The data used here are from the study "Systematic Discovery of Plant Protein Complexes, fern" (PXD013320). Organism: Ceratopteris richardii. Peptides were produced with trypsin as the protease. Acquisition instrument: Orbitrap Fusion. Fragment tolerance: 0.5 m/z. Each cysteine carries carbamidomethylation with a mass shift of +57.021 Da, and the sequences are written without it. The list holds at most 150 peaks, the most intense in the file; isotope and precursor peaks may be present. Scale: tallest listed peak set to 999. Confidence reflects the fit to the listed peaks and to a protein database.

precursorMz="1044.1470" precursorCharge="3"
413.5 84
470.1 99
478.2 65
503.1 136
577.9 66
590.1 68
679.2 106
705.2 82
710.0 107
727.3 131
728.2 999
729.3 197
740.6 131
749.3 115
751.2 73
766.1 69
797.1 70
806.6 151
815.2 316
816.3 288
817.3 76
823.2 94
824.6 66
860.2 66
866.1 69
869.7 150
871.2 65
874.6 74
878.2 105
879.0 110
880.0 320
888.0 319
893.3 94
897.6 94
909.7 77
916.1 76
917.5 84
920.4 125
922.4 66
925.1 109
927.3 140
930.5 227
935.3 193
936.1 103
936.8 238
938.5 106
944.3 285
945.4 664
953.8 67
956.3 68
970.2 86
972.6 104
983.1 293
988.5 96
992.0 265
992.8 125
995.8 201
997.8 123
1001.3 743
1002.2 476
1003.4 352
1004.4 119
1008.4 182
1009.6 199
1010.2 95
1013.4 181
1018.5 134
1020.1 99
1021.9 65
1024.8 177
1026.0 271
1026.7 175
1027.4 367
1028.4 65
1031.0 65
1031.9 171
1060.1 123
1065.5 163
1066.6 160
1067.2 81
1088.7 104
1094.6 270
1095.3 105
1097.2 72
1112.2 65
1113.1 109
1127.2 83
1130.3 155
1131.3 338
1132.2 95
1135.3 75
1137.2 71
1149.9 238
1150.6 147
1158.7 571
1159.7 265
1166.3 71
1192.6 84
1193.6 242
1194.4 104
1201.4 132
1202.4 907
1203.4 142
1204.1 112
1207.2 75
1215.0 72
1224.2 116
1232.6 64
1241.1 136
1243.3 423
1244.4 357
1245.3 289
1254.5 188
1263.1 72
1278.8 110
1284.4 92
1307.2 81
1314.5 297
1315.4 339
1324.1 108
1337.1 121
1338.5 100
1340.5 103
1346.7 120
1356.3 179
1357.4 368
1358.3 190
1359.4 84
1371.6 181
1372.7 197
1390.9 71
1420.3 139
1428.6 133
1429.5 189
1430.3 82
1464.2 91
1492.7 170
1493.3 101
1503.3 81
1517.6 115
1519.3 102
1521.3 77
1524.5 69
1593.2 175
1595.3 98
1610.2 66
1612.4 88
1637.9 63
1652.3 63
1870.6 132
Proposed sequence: EGGLENDHM(ox)IQDQQYILEGESPGADLQK
Assignment confidence: very strong
Monoisotopic mass: 3129.4197 Da
Error: -0.2 ppm
Share of listed intensity explained: 28%
Bond coverage: 10 of 27
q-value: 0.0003
Protein match: Uncharacterized protein (KP509_34G055000, A0A8T2QK62)
Species: Ceratopteris richardii
Order not fixed by the main ion series: E1-I10, Q11-I16, P22-G23, D25-L26, Q27-K28
Assigned peaks: 503.1 (y4); 728.2 (y7); 815.2 (y8); 944.3 (y9); 1001.3 (y10); 1130.3 (y11); 1243.3 (y12); 1112.2 (b10); 1065.5 (b18++); 1158.7 (b20++); 1202.4 (b21++); 1278.8 (b23++); 1428.6 (b26++); 927.3 (y9-NH3); 1338.5 (y13-H2O); 751.2 (y14-H2O++); 1095.3 (b10-NH3); 935.3 (b16-H2O++); 888.0 (b15++ or y16++); 729.3 (y7 13C); 1002.2 (y10 13C); 1244.4 (y12 13C)